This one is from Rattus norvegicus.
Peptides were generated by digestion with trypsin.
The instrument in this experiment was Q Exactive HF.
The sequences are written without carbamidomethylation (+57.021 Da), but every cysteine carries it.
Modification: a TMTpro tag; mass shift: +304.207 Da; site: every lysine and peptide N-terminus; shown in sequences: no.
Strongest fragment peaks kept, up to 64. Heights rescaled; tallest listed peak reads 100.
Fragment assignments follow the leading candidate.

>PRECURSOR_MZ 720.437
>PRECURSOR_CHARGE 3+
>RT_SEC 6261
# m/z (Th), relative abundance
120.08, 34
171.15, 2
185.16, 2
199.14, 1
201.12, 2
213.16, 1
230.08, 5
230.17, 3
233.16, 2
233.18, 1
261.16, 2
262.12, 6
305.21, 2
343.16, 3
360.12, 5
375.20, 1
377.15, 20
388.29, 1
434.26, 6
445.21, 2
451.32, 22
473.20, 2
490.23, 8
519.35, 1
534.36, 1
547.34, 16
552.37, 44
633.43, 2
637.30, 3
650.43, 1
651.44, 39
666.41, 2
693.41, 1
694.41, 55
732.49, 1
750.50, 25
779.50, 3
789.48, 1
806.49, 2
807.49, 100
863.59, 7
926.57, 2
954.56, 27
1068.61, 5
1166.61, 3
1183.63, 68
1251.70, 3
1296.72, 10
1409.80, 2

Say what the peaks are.
  451.32 y1
  552.37 y2
  651.44 y3
  750.50 y4
  863.59 y5
  434.26 b1
  547.34 b2
  694.41 b3
  807.49 b4
  954.56 b5
  1068.61 b6
  1183.63 b7
  1296.72 b8
  1409.80 b9
  534.36 y2-H2O
  633.43 y3-H2O
  732.49 y4-H2O
  789.48 b4-H2O
  1166.61 b7-NH3
  519.35 a2
  666.41 a3
  779.50 a4
  926.57 a5
  171.15 VV-CO internal
  185.16 LV-CO internal
  199.14 VV internal
  201.12 VT internal
  213.16 LV internal
  230.08 ND internal
  233.16 IF-CO internal
  261.16 IF internal
  262.12 FN internal
  343.16 NDL internal
  375.20 LFN internal
  377.15 FND internal
  490.23 LFND internal
  120.08 immonium F
  305.21 whole tag

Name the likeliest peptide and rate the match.
EIFLFNDLLVVTK [near certain, 99%]

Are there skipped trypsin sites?
No.

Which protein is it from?
IQ motif and SEC7 domain-containing protein 1 (Iqsec1, A0A0G2JUG7), residues 776 to 788.

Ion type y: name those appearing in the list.
y1, y2, y3, y4 and y5.

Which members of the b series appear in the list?
b1, b2, b3, b4, b5, b6, b7, b8 and b9.